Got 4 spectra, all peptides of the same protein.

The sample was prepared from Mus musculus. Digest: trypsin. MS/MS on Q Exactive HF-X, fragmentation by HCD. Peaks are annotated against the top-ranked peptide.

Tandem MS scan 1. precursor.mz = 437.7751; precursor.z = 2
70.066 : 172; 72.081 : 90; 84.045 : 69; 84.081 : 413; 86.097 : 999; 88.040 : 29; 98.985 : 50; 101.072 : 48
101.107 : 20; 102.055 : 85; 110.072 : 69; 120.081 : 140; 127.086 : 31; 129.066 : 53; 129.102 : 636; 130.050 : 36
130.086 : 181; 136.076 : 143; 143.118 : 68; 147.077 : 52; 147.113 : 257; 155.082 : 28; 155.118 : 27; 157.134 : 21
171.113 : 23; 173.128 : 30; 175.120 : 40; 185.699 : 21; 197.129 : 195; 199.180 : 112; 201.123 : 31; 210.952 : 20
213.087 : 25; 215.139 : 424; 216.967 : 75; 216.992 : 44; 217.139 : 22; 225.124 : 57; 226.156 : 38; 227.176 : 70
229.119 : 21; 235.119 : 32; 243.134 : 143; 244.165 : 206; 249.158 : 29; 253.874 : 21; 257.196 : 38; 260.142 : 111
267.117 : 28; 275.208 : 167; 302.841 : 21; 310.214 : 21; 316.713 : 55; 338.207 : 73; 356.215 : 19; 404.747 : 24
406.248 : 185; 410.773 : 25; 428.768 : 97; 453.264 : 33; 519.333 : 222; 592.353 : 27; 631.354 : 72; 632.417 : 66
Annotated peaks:
  84.045 immonium E-H2O
  84.081 immonium K-NH3
  86.097 immonium L/I
  101.107 immonium K
  102.055 a1
  129.102 y1-H2O
  130.086 y1-NH3
  147.113 y1
  199.180 LI-CO internal
  215.139 a2
  225.124 b2-H2O
  227.176 LI internal
  243.134 b2
  257.196 y2-H2O
  260.142 MK internal
  275.208 y2
  316.713 y5²⁺
  338.207 b3-H2O
  356.215 b3
  406.248 y3
  428.768 p-H2O²⁺
  519.333 y4
  632.417 y5
Candidate sequences: {"ELILMKK": "99%"}

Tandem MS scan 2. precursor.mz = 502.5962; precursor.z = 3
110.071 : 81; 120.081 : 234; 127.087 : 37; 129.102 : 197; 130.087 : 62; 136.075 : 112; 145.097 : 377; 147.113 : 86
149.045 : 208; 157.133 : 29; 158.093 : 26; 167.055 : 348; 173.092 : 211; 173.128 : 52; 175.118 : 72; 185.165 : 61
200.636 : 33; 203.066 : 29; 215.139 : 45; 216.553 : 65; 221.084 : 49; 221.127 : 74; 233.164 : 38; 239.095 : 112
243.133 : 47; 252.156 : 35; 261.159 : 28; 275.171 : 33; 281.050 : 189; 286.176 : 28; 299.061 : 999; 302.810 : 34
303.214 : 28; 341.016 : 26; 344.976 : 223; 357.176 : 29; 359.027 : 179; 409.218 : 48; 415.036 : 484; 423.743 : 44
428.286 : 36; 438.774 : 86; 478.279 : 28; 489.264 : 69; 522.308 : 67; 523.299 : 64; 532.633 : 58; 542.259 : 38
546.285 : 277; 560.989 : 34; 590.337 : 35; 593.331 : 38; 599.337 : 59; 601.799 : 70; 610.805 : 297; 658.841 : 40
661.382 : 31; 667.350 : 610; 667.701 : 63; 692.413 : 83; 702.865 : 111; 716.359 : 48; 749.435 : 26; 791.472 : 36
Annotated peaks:
  145.097 a2
  158.093 y1-NH3
  173.092 b2
  175.118 y1
  252.156 y4²⁺
  286.176 b3
  357.176 LEN internal
  423.743 y7²⁺
  489.264 y8²⁺
  546.285 y9²⁺
  601.799 y10-H2O²⁺
  610.805 y10²⁺
  658.841 y11-NH3²⁺
  667.350 y11²⁺
  702.865 y12²⁺
Candidate sequences: {"TALENMLTETRAR": "99%"}

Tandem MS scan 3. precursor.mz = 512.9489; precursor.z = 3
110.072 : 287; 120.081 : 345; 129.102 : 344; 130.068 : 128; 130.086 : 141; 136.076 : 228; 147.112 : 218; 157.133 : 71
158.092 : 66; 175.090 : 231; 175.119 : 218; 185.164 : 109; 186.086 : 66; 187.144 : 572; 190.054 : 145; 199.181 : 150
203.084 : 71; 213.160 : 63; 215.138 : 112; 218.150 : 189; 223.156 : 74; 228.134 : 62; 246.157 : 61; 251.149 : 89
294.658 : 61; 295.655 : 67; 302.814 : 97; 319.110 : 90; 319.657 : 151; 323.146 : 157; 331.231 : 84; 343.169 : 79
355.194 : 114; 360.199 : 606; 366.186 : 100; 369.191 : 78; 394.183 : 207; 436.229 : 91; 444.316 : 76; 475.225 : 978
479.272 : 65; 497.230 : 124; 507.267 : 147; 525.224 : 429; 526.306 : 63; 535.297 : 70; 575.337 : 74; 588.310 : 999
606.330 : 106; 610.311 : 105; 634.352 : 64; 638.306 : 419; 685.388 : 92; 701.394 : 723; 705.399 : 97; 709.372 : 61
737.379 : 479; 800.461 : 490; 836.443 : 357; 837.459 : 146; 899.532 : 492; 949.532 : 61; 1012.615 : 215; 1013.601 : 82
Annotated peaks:
  110.072 immonium H
  158.092 y1-NH3
  175.090 a2
  175.119 y1
  185.164 IV-CO internal
  186.086 AN internal
  203.084 b2
  213.160 IV internal
  223.156 HI-CO internal
  246.157 y2
  251.149 HI internal
  294.658 y5²⁺
  319.657 b6²⁺
  323.146 NAH internal
  343.169 y3-NH3
  360.199 y3
  369.191 b7²⁺
  394.183 ANAH internal
  436.229 NAHI internal
  475.225 y4
  497.230 a5
  507.267 p-NH3³⁺
  525.224 b5
  575.337 y10²⁺
  588.310 y5
  610.311 a6
  638.306 b6
  701.394 y6
  737.379 b7
  800.461 y7
  836.443 b8
  899.532 y8
  949.532 b9
  1012.615 y9
Candidate sequences: {"MANAHIVVLIDNAR": "99%"}

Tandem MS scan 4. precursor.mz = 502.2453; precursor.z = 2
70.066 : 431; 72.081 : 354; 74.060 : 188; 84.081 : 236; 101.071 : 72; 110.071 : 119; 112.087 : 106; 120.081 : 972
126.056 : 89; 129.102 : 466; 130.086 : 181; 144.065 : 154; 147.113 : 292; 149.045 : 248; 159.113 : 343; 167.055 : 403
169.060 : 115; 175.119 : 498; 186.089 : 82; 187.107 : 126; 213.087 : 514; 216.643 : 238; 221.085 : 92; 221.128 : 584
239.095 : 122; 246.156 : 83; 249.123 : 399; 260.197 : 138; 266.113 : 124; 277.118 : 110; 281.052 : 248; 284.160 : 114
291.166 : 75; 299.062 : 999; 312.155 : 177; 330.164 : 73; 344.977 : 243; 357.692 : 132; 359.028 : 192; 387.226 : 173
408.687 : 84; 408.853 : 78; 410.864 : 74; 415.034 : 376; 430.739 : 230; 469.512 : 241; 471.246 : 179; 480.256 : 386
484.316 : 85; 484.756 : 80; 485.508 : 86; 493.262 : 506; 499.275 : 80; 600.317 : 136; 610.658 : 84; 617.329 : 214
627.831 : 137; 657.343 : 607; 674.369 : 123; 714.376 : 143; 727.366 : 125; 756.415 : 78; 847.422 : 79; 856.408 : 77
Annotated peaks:
  84.081 immonium K-NH3
  110.071 immonium H
  120.081 immonium F
  129.102 y1-H2O
  130.086 y1-NH3
  147.113 y1
  249.123 a2
  260.197 y2
  277.118 b2
  727.366 y6
  856.408 y7
Candidate sequences: {"FENEHSLK": "95%"}

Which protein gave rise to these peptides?
Keratin, type I cytoskeletal 23 (Krt23, Q99PS0).

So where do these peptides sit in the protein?
MANAHIVVLIDNAR (138-151), FENEHSLK (161-168), ELILMKK (202-208), TALENMLTETRAR (309-321).

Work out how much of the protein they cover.
Of the 422 residues in the protein, the peptides cover 42, or 10%.